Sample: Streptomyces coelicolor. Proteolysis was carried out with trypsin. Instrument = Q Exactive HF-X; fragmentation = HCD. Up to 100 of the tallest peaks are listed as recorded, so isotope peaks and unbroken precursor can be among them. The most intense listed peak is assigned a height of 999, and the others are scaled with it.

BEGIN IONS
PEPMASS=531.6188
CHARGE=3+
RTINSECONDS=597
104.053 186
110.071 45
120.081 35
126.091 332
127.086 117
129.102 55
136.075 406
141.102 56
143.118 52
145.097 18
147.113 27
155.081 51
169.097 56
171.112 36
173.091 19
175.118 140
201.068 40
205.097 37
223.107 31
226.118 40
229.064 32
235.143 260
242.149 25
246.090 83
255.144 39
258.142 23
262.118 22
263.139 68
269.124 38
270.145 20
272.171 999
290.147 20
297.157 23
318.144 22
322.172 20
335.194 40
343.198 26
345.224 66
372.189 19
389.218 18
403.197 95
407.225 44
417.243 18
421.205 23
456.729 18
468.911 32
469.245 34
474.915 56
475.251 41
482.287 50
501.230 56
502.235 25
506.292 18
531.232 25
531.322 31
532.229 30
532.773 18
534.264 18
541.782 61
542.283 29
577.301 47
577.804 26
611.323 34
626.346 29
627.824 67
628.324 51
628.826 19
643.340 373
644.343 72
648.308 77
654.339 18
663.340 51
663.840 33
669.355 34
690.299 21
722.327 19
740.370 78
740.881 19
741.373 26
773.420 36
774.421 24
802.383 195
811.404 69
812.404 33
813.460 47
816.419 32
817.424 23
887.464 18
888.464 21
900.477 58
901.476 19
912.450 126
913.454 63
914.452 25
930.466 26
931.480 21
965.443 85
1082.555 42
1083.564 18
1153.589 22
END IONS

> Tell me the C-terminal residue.
R, that is, arginine.

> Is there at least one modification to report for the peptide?
Yes, modified as follows: acetylation on K7.

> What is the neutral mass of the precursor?
With 1.00728 as the proton mass, (m/z − 1.00728) × 3 = 1591.835 Da.

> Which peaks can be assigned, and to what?
ion	m/z
Imm-H	110.071
Imm-K(ac)-NH3	126.091
a2	143.118
b2	171.112
y1	175.118
y3	345.224
y8^2	456.729
y13^3	474.915
y13^3+i	475.251
y4	482.287
y9^2	541.782
y9^2+i	542.283
y10^2	577.301
y10^2+i	577.804
y5	611.323
y11^2	627.824
y11^2+i	628.324
y11^2+2i	628.826
y12-H2O^2	654.339
y12^2	663.340
y12^2+i	663.840
y6	740.370
y6+i	741.373
y7	811.404
y7+i	812.404
y8	912.450
y8+i	913.454
y8+2i	914.452
y9	1082.555
y9+i	1083.564
y10	1153.589

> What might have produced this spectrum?
IGPATAK[+42.0106]TAEEHGLR
Certainty: very strong
Other contenders: none found